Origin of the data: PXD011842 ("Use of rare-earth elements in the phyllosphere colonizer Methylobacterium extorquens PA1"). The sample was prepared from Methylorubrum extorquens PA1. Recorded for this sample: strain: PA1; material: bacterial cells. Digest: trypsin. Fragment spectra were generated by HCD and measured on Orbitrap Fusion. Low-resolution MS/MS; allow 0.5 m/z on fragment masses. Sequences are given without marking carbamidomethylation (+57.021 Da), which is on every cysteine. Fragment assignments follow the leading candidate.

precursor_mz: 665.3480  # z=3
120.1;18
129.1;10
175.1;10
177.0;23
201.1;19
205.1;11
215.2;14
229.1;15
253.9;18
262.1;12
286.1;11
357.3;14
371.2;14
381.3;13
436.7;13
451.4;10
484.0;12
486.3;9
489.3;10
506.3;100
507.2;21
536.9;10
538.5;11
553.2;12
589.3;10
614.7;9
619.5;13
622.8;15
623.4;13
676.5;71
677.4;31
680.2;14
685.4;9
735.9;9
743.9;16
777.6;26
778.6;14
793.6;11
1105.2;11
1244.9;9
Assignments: 506.3 is y4+; 676.5 is y6+; 677.4 is y6+ isotope; 777.6 is y7+; 507.2 is y4+ isotope; 120.1 is imm(F); 253.9 is y4++; 357.3 is b4+; 778.6 is y7+ isotope; 619.5 is y5+; 553.2 is b11++; 793.6 is b16++; 286.1 is b3+; 489.3 is y4-NH3+
Assignment: VGEALSDFEGVLTGLPAYR, probability 90%
Modified residues: none
Calculated mass: 1993.0157 Da
Precursor mass error: +3.3 ppm
Matched intensity: 54%
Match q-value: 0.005
Precursor neutral mass: 1993.022 Da